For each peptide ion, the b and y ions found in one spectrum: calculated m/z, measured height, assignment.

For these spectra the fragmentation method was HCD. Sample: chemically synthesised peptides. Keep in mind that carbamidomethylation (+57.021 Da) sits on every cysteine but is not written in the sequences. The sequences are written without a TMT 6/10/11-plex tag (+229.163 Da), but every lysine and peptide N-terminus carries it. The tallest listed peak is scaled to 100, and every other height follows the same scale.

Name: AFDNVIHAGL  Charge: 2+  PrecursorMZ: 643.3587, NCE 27
260.160 (2) y3, 301.207 (2) b1, 397.219 (42) y4
510.303 (6) y5, 513.782 (100) b7^2+, 549.301 (74) b8^2+
563.303 (10) b3, 577.811 (32) b9^2+, 677.346 (8) b4
723.415 (4) y7, 776.414 (24) b5, 889.498 (52) b6
1026.557 (2) b7

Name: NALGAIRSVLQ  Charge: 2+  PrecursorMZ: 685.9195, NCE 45
147.076 (46) y1, 260.160 (19) y2, 344.213 (71) b1
415.250 (57) b2, 463.293 (25) b7^2+, 506.809 (14) b8^2+
528.334 (34) b3, 556.343 (13) b9^2+, 585.356 (71) b4
602.362 (9) y5, 612.885 (4) b10^2+, 656.393 (100) b5
715.446 (11) y6, 769.477 (28) b6, 786.483 (11) y7
843.505 (15) y8, 956.589 (10) y9, 1027.626 (10) y10

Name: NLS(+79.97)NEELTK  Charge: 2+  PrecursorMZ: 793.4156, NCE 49
344.213 (100) b1, 376.276 (36) y1, 457.297 (18) b2
477.323 (20) y2, 590.407 (8) y3, 719.450 (4) y4
848.493 (1) y5

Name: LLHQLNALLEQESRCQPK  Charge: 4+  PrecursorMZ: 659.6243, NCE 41
297.202 (27) b3^2+, 343.254 (39) b1, 361.232 (100) b4^2+
376.276 (10) y1, 417.774 (21) b5^2+, 456.338 (89) b2
459.263 (2) y5^2+, 473.328 (42) y2, 474.795 (42) b6^2+
502.779 (20) y6^2+, 510.314 (28) b7^2+, 566.856 (1) b8^2+
567.300 (5) y7^2+, 593.397 (69) b3, 601.387 (2) y3
631.330 (18) y8^2+, 695.851 (18) y9^2+, 721.456 (9) b4
752.393 (27) y10^2+, 761.418 (6) y4, 808.935 (11) y11^2+
834.540 (2) b5, 844.454 (7) y12^2+, 901.475 (9) y13^2+
948.583 (1) b6, 958.017 (3) y14^2+, 1004.551 (1) y6
1019.620 (1) b7, 1390.695 (1) y9

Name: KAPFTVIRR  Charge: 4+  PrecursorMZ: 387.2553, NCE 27
175.119 (79) y1, 222.656 (7) y3^2+, 272.190 (8) y4^2+
294.218 (22) b1^2+, 322.714 (5) y5^2+, 329.736 (100) b2^2+
331.220 (11) y2, 378.263 (10) b3^2+, 444.304 (36) y3
444.774 (29) y7^2+, 451.797 (87) b4^2+, 457.967 (88) b8^3+
480.293 (30) y8^2+, 502.321 (75) b5^2+, 543.373 (9) y4
551.855 (25) b6^2+, 608.397 (7) b7^2+, 644.420 (4) y5

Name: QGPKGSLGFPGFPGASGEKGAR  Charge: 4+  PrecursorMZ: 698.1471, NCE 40
120.081 (71) imm. F, 175.119 (31) y1, 246.156 (2) y2
303.178 (8) y3, 330.721 (17) y4^2+, 358.229 (41) b1
415.250 (19) b2, 423.753 (5) y6^2+, 435.284 (11) b4^2+
463.795 (10) b5^2+, 467.269 (6) y7^2+, 502.788 (5) y8^2+
507.311 (35) b6^2+, 531.299 (7) y9^2+, 563.853 (26) b7^2+
579.825 (99) y10^2+, 592.364 (96) b8^2+, 653.359 (14) y11^2+
660.435 (12) y4, 665.898 (69) b9^2+, 681.870 (11) y12^2+
714.424 (5) b10^2+, 730.396 (47) y13^2+, 742.935 (48) b11^2+
803.931 (3) y14^2+, 811.453 (7) y21^3+, 816.469 (11) b12^2+
832.441 (6) y15^2+, 846.500 (6) y6, 869.561 (2) b4
872.490 (5) b21^3+, 926.582 (3) b5, 932.499 (2) y17^2+
933.531 (14) y7, 1013.614 (4) b6, 1061.590 (25) y9
1158.643 (100) y10, 1183.720 (10) b8, 1305.711 (13) y11
1330.788 (11) b9, 1362.733 (14) y12, 1459.786 (32) y13
1606.854 (3) y14, 1663.875 (5) y15

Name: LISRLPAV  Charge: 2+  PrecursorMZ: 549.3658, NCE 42
118.086 (4) y1, 189.123 (9) y2, 286.176 (60) y3
343.254 (55) b1, 350.239 (100) b4^2+, 399.260 (8) y4
406.781 (7) b5^2+, 455.308 (5) b6^2+, 456.338 (49) b2
490.826 (7) b7^2+, 543.370 (21) b3, 555.361 (3) y5
642.393 (8) y6, 699.471 (2) b4, 755.477 (15) y7